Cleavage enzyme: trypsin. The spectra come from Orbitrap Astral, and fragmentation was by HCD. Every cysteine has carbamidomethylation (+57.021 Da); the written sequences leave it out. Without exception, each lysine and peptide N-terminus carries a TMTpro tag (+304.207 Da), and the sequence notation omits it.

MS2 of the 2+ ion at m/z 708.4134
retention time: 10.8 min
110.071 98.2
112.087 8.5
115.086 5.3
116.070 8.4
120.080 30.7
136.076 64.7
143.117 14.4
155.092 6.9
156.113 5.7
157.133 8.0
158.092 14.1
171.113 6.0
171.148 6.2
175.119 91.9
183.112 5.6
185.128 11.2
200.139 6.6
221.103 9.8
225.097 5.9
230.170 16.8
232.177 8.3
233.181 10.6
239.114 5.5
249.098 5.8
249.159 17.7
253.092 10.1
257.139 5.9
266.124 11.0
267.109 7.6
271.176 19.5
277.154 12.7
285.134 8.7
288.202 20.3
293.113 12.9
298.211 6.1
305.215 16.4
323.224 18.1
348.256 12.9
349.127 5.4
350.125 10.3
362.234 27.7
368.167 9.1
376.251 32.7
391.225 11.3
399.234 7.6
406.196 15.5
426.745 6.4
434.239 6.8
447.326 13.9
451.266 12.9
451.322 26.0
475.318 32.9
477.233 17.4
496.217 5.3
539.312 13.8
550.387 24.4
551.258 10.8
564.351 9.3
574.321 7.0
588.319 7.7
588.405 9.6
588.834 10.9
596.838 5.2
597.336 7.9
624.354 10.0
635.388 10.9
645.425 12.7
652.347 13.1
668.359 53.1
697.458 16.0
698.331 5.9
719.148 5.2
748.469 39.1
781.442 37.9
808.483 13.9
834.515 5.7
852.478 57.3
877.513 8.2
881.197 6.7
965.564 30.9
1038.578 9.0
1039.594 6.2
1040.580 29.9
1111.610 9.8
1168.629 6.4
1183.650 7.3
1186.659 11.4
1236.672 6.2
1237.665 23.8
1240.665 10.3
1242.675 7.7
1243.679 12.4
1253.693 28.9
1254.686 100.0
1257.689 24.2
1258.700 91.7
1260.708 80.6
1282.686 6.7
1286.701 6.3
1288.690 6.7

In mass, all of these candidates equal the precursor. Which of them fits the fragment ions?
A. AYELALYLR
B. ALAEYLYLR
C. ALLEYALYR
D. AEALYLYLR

A
Matching the b and y ions to the spectrum gives 14 for A, 8 for B, 5 for C and 8 for D.

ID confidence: high
Peaks accounted for: 112.09 = Imm-R-NH3, 136.08 = Imm-Y, 158.09 = y1-NH3, 175.12 = y1, 271.18 = y2-NH3, 288.20 = y2, 298.21 = LAL internal, 305.22 = tag ion, 348.26 = a1, 376.25 = b1, 406.20 = YEL internal, 434.24 = y3-NH3, 451.27 = y3, 477.23 = YELA internal, 539.31 = b2, 564.35 = y4, 635.39 = y5, 668.36 = b3, 748.47 = y6, 781.44 = b4, 852.48 = b5, 877.51 = y7, 965.56 = b6, 1040.58 = y8